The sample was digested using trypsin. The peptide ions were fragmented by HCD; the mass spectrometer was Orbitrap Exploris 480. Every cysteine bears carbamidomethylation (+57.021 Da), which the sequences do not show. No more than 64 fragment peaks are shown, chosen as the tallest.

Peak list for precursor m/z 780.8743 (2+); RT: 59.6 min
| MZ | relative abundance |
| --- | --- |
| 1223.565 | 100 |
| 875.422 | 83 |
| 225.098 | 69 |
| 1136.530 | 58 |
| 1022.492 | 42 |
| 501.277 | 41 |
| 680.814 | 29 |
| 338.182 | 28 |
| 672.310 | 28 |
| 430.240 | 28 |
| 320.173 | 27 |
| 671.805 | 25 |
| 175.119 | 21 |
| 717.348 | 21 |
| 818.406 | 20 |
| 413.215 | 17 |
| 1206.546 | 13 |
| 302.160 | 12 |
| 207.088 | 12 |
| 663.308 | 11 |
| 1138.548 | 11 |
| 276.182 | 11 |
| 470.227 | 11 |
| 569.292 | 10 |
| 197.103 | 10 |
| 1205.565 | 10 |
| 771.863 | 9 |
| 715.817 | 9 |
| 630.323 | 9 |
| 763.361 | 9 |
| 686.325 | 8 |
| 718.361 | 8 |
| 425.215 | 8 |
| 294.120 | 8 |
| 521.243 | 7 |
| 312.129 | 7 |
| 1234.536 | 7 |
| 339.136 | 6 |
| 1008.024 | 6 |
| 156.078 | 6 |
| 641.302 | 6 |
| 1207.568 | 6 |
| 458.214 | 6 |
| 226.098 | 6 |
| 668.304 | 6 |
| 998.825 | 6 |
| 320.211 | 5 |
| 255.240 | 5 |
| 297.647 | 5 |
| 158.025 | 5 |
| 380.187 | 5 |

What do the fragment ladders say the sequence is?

Precursor at m/z 780.8743 and 2+, hence neutral mass 1559.734 Da.

From a start of water plus a proton (19.018), the y ions read from the C-terminal end:
y1 175.119: +156.101 = R
y 430.240: +255.121 = unidentified residues
y 501.277: +71.037 = A
y 630.323: +129.046 = E
y 717.348: +87.025 = S
y 818.406: +101.058 = T
y 875.422: +57.016 = G
y 1022.492: +147.070 = F
y 1136.530: +114.038 = N
y 1223.565: +87.035 = S
How far from the last y ion to MH+? 337.18 = unidentified residues

The b series goes from the N-terminus, and its starting value is a proton (1.007):
b 338.182: +337.175 = unidentified residues
b 425.215: +87.033 = S
b 686.325: +261.110 = a gap that may be F + N (this step gives no order)

The steps fix [gap 337.175]SNFGTSEA[gap 255.121]R, where a mass stands for residues that they leave open.

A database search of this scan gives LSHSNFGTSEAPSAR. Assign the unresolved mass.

LSH weighs 337.175, for the gap of 337.175.
PSA weighs 255.122, for the gap of 255.121.
Total: 1559.733 Da calculated, 1559.734 Da from the precursor.

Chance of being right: 99%
Matched peaks: y12 = 1223.57, y9 = 875.42, internal-SH = 225.10, y11 = 1136.53, y10 = 1022.49, y5 = 501.28, y13++ = 680.81, b3 = 338.18, y13-NH3++ = 672.31, y4 = 430.24, b3-H2O = 320.17, y13-H2O++ = 671.81, y1 = 175.12, y7 = 717.35, y8 = 818.41, y4-NH3 = 413.22, y12-NH3 = 1206.55, internal-SH-H2O = 207.09, internal-SH-CO = 197.10, y12-H2O = 1205.57, p-H2O++ = 771.86, y14-NH3++ = 715.82, y6 = 630.32, b6 = 686.33, b4 = 425.22, internal-SHS-H2O = 294.12, b5-H2O = 521.24, internal-SHS = 312.13